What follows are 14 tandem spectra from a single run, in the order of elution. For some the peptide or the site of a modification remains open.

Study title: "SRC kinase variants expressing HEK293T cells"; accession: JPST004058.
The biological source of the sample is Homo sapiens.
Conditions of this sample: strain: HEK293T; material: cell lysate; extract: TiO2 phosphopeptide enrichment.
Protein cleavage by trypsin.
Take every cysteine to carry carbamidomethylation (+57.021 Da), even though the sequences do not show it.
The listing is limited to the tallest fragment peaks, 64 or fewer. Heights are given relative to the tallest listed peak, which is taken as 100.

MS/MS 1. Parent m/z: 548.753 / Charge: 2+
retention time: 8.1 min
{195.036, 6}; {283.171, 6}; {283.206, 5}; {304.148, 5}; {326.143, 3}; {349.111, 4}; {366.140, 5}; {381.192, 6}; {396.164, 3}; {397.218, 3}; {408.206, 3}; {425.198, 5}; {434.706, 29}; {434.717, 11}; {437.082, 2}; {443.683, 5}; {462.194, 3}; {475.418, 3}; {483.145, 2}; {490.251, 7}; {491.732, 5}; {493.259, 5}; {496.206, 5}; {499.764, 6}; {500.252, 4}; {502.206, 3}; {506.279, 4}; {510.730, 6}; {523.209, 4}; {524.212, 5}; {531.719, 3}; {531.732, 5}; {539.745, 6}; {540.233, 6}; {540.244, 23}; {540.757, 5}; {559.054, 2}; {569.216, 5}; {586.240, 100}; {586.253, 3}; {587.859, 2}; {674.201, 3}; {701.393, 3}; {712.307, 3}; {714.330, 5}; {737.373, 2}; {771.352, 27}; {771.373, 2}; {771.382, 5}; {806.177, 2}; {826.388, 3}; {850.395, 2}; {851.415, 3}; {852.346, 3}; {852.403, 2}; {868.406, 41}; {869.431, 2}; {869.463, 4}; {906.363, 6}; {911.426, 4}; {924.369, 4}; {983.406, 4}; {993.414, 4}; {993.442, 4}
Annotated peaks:
  586.240 y4
  714.330 y5 +K
  771.352 y6 +G
  868.406 y7 +P
  434.706 y7(2+)
  491.732 y8(2+) +N
  326.143 b3 +NNP
  569.216 y4-NH3
  366.140 b4-NH3
  499.764 p-H3PO4(2+)
  539.745 p-H2O(2+)
  540.233 p-NH3(2+)
  397.218 NPGK internal
Proposed sequence: NNPGKPY[Phospho]AR (very strong, 99%)
Bond coverage: 5 of 8 | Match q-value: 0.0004 | Measured neutral mass: 1095.491 Da | Order taken from the database: P6-R9

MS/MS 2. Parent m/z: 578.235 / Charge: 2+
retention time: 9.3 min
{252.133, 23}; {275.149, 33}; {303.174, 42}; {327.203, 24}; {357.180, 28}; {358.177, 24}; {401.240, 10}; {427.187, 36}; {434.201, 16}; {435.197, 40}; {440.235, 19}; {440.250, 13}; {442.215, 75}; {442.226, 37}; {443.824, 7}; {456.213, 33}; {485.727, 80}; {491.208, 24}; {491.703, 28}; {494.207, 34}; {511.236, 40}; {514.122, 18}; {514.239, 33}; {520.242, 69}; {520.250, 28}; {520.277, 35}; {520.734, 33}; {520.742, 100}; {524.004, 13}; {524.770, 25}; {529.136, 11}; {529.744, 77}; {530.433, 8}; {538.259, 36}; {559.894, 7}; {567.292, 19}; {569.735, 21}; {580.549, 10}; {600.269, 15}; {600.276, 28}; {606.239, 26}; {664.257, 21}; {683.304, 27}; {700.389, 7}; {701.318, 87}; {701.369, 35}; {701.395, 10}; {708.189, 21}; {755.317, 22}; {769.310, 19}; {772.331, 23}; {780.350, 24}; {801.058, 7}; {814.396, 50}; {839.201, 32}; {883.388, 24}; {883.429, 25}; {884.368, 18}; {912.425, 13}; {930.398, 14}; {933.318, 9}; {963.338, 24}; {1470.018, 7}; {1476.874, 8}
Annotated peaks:
  303.174 y2 +QR
  440.235 y3 +H
  600.269 y4 +C
  701.318 y5 +T
  814.396 y6 +L
  491.208 y7(2+) +S[Phospho]
  683.304 y5-H2O
  883.429 y7-H3PO4
  442.215 y7-H3PO4(2+)
  485.727 y8-H3PO4(2+)
  357.180 b4-H3PO4
  755.317 b7-H3PO4
  883.388 b8-H3PO4
  963.338 b8-H2O
Proposed sequence: SSS[Phospho]LTCHQR (very strong, 98%)
Bond coverage: 6 of 8 | Measured neutral mass: 1154.455 Da | Order taken from the database: Q8-R9

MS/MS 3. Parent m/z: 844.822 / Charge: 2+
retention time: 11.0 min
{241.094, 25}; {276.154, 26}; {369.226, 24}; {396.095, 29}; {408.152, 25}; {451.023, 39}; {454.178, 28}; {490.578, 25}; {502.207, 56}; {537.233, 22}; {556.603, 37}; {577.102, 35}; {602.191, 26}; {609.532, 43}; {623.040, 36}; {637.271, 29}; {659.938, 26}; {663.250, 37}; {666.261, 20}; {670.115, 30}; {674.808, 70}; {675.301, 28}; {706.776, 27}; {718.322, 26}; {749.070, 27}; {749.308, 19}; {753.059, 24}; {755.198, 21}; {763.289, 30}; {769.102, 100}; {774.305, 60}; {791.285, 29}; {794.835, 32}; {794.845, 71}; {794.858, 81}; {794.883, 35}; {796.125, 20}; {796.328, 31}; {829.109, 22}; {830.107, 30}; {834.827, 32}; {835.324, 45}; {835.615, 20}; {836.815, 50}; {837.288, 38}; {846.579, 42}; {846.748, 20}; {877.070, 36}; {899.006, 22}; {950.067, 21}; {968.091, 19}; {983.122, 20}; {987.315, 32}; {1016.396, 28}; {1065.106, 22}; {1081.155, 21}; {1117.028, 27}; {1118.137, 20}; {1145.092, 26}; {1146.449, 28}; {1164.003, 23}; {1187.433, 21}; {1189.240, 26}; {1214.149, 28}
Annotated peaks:
  1187.433 y10
  763.289 y14(2+)
  502.207 b5
Proposed sequence: YGGSHY[Phospho]SSSGYSNSR (weak, 50%)
Measured neutral mass: 1687.629 Da

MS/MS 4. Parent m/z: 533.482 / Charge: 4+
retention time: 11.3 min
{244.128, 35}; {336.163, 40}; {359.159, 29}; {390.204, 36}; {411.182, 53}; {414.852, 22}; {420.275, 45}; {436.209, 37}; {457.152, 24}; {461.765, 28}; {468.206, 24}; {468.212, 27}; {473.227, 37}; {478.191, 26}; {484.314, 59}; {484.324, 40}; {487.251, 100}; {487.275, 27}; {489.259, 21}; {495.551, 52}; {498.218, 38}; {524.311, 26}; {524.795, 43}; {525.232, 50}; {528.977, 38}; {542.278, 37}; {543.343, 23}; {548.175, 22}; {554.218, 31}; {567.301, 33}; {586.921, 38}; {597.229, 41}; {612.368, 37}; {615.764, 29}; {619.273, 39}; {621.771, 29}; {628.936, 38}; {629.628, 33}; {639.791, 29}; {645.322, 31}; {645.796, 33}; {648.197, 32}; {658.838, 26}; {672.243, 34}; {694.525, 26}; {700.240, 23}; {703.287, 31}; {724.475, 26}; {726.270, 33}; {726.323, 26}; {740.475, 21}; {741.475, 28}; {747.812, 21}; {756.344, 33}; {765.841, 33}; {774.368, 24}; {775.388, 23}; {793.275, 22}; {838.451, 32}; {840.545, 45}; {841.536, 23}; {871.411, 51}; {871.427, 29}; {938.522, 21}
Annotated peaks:
  390.204 y3 +ENK
  487.251 y4 +P
  244.128 y4(2+)
  645.322 y6 +SA
  774.368 y7 +E
  871.411 y8 +P
  436.209 y8(2+)
  586.921 y15(3+)
  756.344 y7-H2O
  658.838 y12-H3PO4(2+)
  457.152 b4-NH3
  700.240 b6-NH3
  528.977 p-H2O(4+)
Proposed sequence: QEDTENHPKT[Phospho]PESAPENK (strong, 90%)
Bond coverage: 6 of 17 | Measured neutral mass: 2129.899 Da | Order taken from the database: Q1-D3, T4-T10, S13-A14, E16-K18

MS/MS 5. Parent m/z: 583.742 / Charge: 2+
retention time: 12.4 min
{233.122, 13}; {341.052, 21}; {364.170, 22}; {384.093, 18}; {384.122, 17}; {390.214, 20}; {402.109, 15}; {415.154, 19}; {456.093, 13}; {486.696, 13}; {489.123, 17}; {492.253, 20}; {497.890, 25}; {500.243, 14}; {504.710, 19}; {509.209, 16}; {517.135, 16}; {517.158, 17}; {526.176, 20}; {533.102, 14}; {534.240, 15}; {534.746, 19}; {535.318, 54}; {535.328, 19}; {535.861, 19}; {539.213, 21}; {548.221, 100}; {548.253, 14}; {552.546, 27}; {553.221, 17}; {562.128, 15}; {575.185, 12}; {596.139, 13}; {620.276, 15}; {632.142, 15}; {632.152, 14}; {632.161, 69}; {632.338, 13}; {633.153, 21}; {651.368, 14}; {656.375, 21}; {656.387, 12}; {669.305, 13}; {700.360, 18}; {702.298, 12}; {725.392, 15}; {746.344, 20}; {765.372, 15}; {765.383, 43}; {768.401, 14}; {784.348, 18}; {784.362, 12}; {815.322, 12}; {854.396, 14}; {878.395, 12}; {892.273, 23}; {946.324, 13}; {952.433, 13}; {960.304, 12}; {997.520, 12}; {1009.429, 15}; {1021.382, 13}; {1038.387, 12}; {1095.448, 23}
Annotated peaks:
  535.328 y4
  765.383 y6 +DD
  504.710 y7(2+) +Y[Phospho]
  1095.448 y8 +S
  548.221 y8(2+)
  402.109 b3 +ASY[Phospho]
  517.135 b4 +D
  632.161 b5 +D
  892.273 b7 +PY
  632.338 y5-H2O
  539.213 y8-H2O(2+)
  384.093 b3-H2O
  534.746 p-H3PO4(2+)
Proposed sequence: ASY[Phospho]DDPYKK (strong, 95%)
Bond coverage: 6 of 8 | Measured neutral mass: 1165.469 Da | Order taken from the database: P6-Y7

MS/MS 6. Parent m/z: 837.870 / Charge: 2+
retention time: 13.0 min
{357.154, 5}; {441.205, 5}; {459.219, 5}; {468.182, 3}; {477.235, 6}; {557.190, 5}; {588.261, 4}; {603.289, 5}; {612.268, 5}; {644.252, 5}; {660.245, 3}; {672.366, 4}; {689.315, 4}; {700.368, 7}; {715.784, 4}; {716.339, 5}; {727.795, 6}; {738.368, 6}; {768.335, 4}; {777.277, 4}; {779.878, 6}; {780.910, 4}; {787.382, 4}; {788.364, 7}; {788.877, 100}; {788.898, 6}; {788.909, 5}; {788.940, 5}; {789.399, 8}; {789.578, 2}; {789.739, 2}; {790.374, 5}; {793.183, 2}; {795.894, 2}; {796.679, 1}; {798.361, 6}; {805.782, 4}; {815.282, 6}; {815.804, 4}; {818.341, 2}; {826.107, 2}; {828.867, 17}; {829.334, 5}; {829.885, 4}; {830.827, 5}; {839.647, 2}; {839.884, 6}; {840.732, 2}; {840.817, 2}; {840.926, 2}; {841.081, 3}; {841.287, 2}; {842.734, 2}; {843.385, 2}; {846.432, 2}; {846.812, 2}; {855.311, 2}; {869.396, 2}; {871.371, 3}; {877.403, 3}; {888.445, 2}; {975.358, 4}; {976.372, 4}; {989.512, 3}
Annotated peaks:
  557.190 y4
  975.358 y8
  700.368 b6
  787.382 b7 +S
  888.445 b8 +T
  459.219 y4-H3PO4
  588.261 y5-H3PO4
  689.315 y6-H3PO4
  877.403 y8-H3PO4
  788.877 p-H3PO4(2+)
  828.867 p-H2O(2+)
  829.334 p-NH3(2+)
Proposed sequence: RSEVVESTTES[Phospho]QDK (weak, 50%); else RSEVVESTT[Phospho]ESQDK (very weak, 35%)
Same sequence; the site is what is uncertain.
Measured neutral mass: 1673.725 Da

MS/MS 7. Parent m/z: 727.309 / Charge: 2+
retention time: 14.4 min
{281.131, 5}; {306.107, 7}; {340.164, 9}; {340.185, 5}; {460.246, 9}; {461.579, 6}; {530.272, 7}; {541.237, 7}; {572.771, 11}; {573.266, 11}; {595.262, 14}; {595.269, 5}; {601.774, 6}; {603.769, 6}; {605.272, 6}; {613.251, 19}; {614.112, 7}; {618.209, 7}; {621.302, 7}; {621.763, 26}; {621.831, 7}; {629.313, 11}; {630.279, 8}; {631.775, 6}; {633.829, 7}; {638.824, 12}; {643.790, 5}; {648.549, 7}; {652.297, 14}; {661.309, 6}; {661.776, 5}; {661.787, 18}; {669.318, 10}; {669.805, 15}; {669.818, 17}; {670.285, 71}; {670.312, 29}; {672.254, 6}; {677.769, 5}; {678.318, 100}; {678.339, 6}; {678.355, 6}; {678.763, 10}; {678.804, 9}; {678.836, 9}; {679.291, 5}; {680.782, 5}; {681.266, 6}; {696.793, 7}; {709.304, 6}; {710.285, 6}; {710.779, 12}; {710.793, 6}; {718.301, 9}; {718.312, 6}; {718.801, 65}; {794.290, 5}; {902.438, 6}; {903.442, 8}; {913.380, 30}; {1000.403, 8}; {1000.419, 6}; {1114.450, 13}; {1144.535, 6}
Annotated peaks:
  460.246 y4
  913.380 y8
  1000.403 y9 +S
  1114.450 y10 +N
  621.763 y11(2+) +Q
  670.285 y12(2+) +P
  340.164 b3 +NPQ
  541.237 b5 +NS
  681.266 y6-NH3
  902.438 y9-H3PO4
  1144.535 y11-H3PO4
  572.771 y11-H3PO4(2+)
  613.251 y11-NH3(2+)
  621.302 y12-H3PO4(2+)
  661.776 y12-NH3(2+)
  678.318 p-H3PO4(2+)
  718.301 p-H2O(2+)
  718.801 p-NH3(2+)
Proposed sequence: NPQNSSQS[Phospho]ADGLR (moderate, 70%); else NPQNSS[Phospho]QSADGLR (very weak, 25%)
Same sequence; the site is what is uncertain.
Measured neutral mass: 1452.603 Da

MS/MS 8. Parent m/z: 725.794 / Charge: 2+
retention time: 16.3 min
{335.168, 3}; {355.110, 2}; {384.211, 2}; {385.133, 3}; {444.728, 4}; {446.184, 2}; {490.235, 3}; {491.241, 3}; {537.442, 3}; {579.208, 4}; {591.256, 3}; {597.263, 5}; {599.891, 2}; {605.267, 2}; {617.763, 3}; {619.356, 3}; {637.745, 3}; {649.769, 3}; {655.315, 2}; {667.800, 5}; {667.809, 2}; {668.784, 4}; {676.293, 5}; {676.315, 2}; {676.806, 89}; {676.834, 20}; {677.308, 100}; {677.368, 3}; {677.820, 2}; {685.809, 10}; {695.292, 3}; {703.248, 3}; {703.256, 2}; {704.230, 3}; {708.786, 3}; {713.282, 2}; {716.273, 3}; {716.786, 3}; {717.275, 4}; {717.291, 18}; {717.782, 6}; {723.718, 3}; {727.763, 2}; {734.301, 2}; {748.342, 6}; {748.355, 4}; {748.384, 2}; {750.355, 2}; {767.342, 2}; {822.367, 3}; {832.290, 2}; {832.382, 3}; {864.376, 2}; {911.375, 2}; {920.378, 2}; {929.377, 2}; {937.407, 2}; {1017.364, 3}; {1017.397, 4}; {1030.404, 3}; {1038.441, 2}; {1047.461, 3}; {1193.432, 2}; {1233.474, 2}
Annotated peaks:
  748.342 y6
  1193.432 y9 +YS[Phospho]D
  703.248 b5
  832.290 b6 +E
  1017.364 b8 +AN
  490.235 b4-H3PO4
  605.267 b5-H3PO4
  1047.461 b9-H3PO4
  676.806 p-H3PO4(2+)
  716.786 p-H2O(2+)
  717.275 p-NH3(2+)
  677.308 p-H3PO4(2+) iso1
  717.782 p-NH3(2+) iso1
Proposed sequence: RTYS[Phospho]DEANQMR (strong, 95%)
Bond coverage: 4 of 10 | Measured neutral mass: 1449.573 Da | Order taken from the database: R1-T2, Y3-D5, A7-N8, Q9-R11

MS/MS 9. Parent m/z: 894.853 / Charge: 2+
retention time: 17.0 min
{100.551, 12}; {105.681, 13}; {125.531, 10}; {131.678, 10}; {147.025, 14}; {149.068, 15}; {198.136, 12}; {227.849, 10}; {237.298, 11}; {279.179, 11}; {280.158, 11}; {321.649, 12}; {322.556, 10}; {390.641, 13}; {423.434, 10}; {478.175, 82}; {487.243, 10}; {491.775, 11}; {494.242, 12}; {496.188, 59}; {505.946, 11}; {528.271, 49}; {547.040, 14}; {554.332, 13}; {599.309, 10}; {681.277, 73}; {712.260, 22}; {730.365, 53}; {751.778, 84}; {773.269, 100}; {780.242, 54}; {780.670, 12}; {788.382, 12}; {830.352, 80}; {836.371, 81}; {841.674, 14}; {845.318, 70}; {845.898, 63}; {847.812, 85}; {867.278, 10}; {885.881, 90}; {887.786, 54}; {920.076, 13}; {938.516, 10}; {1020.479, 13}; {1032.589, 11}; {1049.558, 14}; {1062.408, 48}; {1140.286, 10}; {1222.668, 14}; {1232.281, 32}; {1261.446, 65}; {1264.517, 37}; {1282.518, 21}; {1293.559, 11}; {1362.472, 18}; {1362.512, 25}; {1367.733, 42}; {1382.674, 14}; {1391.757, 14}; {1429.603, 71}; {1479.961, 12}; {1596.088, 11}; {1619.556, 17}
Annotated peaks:
  496.188 y4
  1261.446 y10
  1362.472 y11 +T
  528.271 b5
  730.365 b7 +TT
  478.175 y4-H2O
  1062.408 y9-H3PO4
  1264.517 y11-H3PO4
  1362.512 b12-H3PO4
Proposed sequence: IPSETTTCNCES[Phospho]PGR (strong, 85%)
Bond coverage: 4 of 14 | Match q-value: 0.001 | Measured neutral mass: 1787.691 Da | Order taken from the database: I1-E4, C8-E11, S12-R15

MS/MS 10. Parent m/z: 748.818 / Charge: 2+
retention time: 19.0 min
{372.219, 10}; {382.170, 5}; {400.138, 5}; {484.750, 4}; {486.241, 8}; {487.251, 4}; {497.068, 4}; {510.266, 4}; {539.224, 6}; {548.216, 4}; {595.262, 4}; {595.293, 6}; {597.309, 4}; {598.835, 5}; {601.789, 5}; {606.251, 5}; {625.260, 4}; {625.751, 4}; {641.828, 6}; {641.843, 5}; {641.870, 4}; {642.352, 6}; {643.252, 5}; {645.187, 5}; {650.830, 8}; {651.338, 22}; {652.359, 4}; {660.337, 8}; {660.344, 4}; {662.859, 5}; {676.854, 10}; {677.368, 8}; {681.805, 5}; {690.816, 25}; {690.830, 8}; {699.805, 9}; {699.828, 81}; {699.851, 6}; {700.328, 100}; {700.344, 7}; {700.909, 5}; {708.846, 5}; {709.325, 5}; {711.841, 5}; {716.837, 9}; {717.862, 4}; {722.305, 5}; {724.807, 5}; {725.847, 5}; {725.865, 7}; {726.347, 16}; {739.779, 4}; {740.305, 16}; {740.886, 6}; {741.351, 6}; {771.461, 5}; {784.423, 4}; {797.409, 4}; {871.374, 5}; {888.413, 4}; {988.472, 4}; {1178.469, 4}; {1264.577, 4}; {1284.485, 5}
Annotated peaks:
  372.219 y3 +PQK
  539.224 y4 +S[Phospho]
  400.138 b2 +RY[Phospho]
  871.374 b7
  699.828 p-H3PO4(2+)
  740.305 p-NH3(2+)
  700.328 p-H3PO4(2+) iso1
Proposed sequence: RY[Phospho]PSSISSS[Phospho]PQK (weak, 45%); else RYPS[Phospho]SISSS[Phospho]PQK (very weak, 10%); else RY[Phospho]PSSISS[Phospho]SPQK (very weak, 10%); else RYPSS[Phospho]ISSS[Phospho]PQK (very weak, 5%)
Same sequence; the site is what is uncertain.
Measured neutral mass: 1495.621 Da

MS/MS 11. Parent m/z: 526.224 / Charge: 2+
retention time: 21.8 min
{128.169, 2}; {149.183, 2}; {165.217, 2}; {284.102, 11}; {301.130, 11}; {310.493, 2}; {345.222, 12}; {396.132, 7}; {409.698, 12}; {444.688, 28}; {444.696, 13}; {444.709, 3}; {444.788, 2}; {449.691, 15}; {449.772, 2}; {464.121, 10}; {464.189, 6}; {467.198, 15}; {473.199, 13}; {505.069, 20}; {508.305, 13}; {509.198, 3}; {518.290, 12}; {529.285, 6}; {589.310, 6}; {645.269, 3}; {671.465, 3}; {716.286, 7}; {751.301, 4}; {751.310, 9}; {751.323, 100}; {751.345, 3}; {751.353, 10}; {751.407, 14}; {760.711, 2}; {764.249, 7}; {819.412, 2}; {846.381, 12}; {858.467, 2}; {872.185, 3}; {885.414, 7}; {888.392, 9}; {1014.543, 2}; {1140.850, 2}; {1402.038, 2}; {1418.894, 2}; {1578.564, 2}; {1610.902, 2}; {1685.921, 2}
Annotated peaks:
  345.222 y3 +GIR
  751.323 y5 +YY[Phospho]
  888.392 y6 +H
  444.688 y6(2+)
  301.130 b2 +YH
  464.189 b3 +Y
  764.249 b5 +Y[Phospho]G
  464.121 YY[Phospho]G internal
Proposed sequence: YHYY[Phospho]GIR (moderate, 75%); else YHYY[Phospho]GLR (very weak, 10%); else YHY[Phospho]YGIR (very weak, 10%)
Measured neutral mass: 1050.433 Da

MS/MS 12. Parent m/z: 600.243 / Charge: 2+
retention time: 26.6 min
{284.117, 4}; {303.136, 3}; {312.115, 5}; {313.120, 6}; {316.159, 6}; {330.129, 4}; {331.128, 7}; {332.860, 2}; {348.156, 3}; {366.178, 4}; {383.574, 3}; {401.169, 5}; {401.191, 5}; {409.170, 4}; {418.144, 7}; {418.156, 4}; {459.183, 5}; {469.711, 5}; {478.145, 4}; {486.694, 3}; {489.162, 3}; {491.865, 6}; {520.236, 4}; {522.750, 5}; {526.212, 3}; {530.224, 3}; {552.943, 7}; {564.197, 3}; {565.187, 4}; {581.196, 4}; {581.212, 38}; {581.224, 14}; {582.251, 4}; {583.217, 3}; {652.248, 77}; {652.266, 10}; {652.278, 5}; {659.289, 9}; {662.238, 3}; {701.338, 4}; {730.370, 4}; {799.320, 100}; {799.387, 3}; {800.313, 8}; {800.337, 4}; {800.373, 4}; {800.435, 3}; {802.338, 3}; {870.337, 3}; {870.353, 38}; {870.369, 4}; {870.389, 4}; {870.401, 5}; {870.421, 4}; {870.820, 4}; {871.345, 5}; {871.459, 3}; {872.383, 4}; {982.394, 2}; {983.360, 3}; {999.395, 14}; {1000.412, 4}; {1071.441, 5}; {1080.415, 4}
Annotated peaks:
  418.144 y2 +Y[Phospho]R
  581.212 y3 +Y
  652.248 y4 +A
  799.320 y5 +F
  870.353 y6 +A
  999.395 y7 +E
  330.129 b3 +EAE
  401.169 b4 +A
  530.224 b5-H2O
  348.156 EAF internal
Proposed sequence: EAEAFAYY[Phospho]R (strong, 90%); else EAEAFAY[Phospho]YR (very weak, 5%)
Same sequence; the site is what is uncertain.
Bond coverage: 6 of 8 | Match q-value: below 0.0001 | Measured neutral mass: 1198.471 Da | Order taken from the database: E1-A2, Y8-R9

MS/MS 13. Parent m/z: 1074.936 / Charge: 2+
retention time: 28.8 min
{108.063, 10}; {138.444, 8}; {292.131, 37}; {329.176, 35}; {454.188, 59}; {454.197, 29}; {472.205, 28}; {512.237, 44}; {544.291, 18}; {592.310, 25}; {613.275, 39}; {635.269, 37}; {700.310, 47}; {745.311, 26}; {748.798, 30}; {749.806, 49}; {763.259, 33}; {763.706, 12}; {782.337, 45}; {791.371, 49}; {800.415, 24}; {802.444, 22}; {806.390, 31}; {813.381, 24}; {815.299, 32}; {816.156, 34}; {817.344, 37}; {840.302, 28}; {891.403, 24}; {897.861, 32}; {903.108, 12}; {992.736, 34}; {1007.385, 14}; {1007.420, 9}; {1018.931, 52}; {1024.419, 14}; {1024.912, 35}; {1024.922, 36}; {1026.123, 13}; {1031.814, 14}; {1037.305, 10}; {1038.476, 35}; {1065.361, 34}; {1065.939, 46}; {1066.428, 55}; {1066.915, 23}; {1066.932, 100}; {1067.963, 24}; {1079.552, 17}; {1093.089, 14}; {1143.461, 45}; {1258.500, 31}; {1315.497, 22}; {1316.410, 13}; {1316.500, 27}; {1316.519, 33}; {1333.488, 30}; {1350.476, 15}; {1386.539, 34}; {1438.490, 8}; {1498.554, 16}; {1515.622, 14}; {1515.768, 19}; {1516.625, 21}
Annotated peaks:
  512.237 y4
  613.275 y5 +T
  700.310 y6 +S
  1143.461 y9 +TY[Phospho]V
  1258.500 y10 +D
  1315.497 y11 +G
  1386.539 y12 +A
  472.205 b5
  635.269 b6 +Y
  1350.476 b12
  1024.419 y8-H2O
  748.798 y13-H2O(2+)
  454.197 b5-H2O
  745.311 b7-H2O
  817.344 b8-NH3
  1333.488 b12-NH3
  1065.939 p-H2O(2+)
  1066.428 p-NH3(2+)
  1066.932 p-NH3(2+) iso1
  1316.500 y11 iso1
Proposed sequence: EGGIDYQAGDTY[Phospho]VSTSDYK (very strong, 99%)
Bond coverage: 10 of 18 | Measured neutral mass: 2147.857 Da | Order taken from the database: E1-D5, T11-Y12, S16-K19

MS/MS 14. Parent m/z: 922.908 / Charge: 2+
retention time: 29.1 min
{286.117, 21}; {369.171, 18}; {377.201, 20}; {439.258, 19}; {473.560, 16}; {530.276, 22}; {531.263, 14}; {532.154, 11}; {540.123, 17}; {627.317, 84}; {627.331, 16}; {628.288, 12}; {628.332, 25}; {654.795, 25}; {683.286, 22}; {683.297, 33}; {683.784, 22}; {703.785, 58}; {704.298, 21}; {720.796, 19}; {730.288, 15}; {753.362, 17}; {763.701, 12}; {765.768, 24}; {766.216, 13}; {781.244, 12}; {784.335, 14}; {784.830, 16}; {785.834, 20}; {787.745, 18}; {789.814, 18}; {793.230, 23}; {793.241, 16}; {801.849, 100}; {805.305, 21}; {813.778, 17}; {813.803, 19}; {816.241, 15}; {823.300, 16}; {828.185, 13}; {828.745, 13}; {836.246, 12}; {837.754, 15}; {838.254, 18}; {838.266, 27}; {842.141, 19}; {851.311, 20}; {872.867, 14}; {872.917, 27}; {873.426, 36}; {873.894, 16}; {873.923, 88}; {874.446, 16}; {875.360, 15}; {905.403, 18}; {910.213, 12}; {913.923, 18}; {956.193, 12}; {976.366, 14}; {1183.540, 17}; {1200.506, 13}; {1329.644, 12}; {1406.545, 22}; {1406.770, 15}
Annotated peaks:
  530.276 y6
  627.317 y7 +P
  1406.545 y14
  703.785 y14(2+)
  801.849 y16(2+) +PV
  439.258 b4
  654.795 y14-H3PO4(2+)
  1200.506 b11-H2O
  873.923 p-H3PO4(2+)
Proposed sequence: ELPVPGS[Phospho]AEEEPPSGGGR (weak, 60%)
Measured neutral mass: 1843.801 Da